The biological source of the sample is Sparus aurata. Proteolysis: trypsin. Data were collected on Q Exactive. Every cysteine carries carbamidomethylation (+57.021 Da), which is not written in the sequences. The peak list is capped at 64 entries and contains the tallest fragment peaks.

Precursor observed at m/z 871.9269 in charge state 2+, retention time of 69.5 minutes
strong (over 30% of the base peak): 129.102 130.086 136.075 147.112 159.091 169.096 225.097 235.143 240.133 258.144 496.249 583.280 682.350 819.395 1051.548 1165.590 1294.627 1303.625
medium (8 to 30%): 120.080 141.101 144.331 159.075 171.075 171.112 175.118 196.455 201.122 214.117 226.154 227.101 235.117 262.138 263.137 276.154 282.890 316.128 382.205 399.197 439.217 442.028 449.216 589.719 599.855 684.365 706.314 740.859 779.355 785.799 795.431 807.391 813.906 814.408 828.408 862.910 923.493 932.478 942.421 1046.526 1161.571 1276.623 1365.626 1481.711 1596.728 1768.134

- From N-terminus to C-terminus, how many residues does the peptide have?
  15 amino acid residues.

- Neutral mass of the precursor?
  Mass (neutral) 1741.839 Da, computed as (m/z − 1.00728) × 2.

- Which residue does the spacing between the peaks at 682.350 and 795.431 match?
  For a gap of 113.081, the match is leucine or isoleucine (L/I), with residue mass 113.084.

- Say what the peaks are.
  {"y1 +K": 147.112, "y2 +D": 262.138, "y3 +H": 399.197, "y4 +P": 496.249, "y5 +S": 583.280, "y6 +V": 682.350, "y7 +I": 795.431, "y8 +Q": 923.493, "y10 +GA": 1051.548, "y11 +N": 1165.590, "y12 +E": 1294.627, "y13²⁺ +W": 740.859, "b2 +VY": 263.137, "b3 +W": 449.216, "b13": 1481.711, "b14 +D": 1596.728, "y1-H2O": 129.102, "y1-NH3": 130.086, "y12-H2O": 1276.623, "a2": 235.143, "internal PH": 235.117, "internal WE": 316.128, "immonium Y": 136.075, "immonium W": 159.091}

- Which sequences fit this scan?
  VYWENGAQIVSPHDK (99%)